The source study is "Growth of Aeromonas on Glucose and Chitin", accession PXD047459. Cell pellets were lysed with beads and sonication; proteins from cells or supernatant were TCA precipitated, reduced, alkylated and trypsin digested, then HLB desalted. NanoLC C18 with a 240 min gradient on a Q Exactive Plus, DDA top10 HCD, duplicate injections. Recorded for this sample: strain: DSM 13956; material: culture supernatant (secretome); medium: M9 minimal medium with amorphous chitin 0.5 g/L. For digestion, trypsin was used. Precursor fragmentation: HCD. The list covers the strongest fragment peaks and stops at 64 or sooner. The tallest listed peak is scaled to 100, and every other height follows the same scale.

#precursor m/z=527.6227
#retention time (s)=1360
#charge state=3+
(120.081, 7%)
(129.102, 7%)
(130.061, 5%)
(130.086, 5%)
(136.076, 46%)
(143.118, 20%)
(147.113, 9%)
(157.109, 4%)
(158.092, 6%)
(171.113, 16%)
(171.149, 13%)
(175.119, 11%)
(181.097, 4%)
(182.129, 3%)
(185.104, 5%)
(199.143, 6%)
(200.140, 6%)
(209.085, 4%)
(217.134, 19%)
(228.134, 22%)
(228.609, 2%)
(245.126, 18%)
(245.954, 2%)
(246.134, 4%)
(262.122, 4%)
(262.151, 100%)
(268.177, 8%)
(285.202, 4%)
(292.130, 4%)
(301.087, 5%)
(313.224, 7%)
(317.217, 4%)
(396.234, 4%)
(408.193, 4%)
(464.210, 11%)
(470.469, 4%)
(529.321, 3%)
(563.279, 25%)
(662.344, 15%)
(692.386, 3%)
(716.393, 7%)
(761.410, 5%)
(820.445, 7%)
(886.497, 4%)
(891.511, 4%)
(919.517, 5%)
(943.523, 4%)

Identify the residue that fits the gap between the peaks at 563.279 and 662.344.
Spacing 99.065 -> valine (V), residue mass 99.068.

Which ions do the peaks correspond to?
120.081 imm. F, 136.076 imm. Y, 157.109 y(1)-H2O, 158.092 y(1)-NH3, 171.149 int VV-CO, 175.119 y(1), 199.143 int VV, 200.140 int QV-CO, 228.134 int QV, 245.126 y(2)-NH3, 262.151 y(2), 268.177 b(2)-NH3, 285.202 b(2), 292.130 int YQ, 408.193 int PFY, 464.210 y(4), 529.321 b(4), 563.279 y(5), 662.344 y(6), 692.386 b(5), 761.410 y(7), 820.445 b(6), 919.517 b(7)

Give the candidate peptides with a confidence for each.
KRPFYQVVVSDSR
How sure: secure